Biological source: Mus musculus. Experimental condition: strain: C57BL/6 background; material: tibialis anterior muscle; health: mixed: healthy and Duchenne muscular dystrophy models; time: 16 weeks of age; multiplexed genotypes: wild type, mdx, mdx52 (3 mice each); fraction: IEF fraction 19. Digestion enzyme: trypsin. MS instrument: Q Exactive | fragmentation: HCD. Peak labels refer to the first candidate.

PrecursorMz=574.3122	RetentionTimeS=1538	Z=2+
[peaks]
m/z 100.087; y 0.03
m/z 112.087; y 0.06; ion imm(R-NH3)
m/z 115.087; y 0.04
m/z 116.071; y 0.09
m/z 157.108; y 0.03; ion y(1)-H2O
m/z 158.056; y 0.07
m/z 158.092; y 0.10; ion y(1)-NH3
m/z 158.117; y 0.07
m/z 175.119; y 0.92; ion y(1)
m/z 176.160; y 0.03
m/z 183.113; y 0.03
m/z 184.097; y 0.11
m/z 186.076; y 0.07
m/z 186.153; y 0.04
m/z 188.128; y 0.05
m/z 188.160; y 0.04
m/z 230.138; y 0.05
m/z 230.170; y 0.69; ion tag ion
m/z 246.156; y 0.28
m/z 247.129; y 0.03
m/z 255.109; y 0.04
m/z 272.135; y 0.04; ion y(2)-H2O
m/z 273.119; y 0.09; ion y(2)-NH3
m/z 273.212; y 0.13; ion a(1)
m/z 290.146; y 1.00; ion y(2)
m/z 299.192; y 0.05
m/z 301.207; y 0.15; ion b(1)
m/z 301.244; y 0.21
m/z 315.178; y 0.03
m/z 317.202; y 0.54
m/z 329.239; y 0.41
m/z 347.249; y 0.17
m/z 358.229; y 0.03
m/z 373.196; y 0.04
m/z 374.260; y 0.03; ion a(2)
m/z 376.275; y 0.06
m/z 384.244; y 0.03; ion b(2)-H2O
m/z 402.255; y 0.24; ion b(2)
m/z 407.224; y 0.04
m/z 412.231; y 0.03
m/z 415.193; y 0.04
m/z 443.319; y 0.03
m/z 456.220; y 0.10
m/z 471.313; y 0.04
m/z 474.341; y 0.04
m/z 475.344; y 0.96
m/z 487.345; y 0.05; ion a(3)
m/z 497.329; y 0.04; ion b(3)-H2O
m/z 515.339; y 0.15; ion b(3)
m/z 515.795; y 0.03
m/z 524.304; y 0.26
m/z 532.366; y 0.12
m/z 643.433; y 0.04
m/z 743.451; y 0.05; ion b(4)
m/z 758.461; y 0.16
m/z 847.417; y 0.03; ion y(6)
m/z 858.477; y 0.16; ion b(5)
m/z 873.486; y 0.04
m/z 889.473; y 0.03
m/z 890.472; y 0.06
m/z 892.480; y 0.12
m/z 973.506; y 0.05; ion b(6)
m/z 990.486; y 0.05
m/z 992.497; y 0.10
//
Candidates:
- (tmt)-ATLK(succ)DDR: 0.90
PTMs: a TMT 6/10/11-plex tag on the N-terminus and succinylation on K4; Elemental formula: C45[13C]4H83N12[15N]O18; Theoretical neutral mass: 1146.6084 Da; Intensity explained: 45%; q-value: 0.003; From protein: Myomesin 2 (Myom2, Q14BI5); Protein positions: 1200-1206; Neutral mass: 1146.610 Da; Order taken from the database: none